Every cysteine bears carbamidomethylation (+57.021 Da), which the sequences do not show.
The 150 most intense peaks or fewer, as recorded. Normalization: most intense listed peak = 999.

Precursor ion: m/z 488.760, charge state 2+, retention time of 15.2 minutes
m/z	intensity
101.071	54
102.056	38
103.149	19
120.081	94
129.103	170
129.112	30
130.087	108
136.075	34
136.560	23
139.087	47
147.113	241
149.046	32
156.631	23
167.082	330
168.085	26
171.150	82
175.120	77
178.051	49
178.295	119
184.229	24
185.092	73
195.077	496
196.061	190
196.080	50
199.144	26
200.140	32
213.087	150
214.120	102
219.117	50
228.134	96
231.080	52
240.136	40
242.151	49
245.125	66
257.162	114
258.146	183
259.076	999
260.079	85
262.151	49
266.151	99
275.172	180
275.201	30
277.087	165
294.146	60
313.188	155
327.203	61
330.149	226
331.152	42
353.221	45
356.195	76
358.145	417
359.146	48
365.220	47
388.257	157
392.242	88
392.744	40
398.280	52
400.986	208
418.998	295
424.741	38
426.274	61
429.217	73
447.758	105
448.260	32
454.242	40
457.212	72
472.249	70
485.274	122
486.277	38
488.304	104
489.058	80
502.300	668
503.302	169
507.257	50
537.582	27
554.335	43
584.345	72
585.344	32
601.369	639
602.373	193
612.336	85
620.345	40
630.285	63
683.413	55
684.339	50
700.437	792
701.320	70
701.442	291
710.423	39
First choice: EM[+15.9949]VVNLQK - 99%
PTMs: oxidation on M2; Chemical formula: C41H73N11O14S; Matched intensity: 63%; Protein: TATA box-binding protein-associated factor RNA polymerase I subunit B (TAF1B, Q53T94); Position in protein: 448-455; Taxon: Homo sapiens; Neutral mass: 975.505 Da
Marked peaks:
259.076 → b2-H2O
700.437 → y6
502.300 → y4
601.369 → y5
358.145 → b3-H2O
701.442 → y6+i
147.113 → y1
602.373 → y5+i
258.146 → y2-NH3
275.172 → y2
129.103 → y1-H2O
503.302 → y4+i
277.087 → b2
388.257 → y3
313.188 → internal VVN
213.087 → b2-CH4SO
485.274 → y4-NH3
257.162 → y2-H2O
130.087 → y1-NH3
214.120 → internal VN
228.134 → internal NL
260.079 → b2-H2O+i
171.150 → internal VV-CO
356.195 → internal NLQ
584.345 → y5-NH3
457.212 → b4-H2O
426.274 → internal VVNL
327.203 → internal VNL
683.413 → y6-NH3
101.071 → Q immonium
684.339 → b6-H2O
242.151 → internal LQ
359.146 → b3-H2O+i
102.056 → a1
486.277 → y4-NH3+i
200.140 → internal NL-CO
585.344 → y5-NH3+i
199.144 → internal VV

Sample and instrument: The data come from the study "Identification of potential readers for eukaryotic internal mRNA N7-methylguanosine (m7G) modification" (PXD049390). The origin of the sample is Homo sapiens. The sample: strain: HepG2; material: cell lysate; extract: biotinylated RNA probe streptavidin pull-down; fraction: gel band 05. Digestion of the proteins employed trypsin. The measurements were made on Orbitrap Fusion Lumos.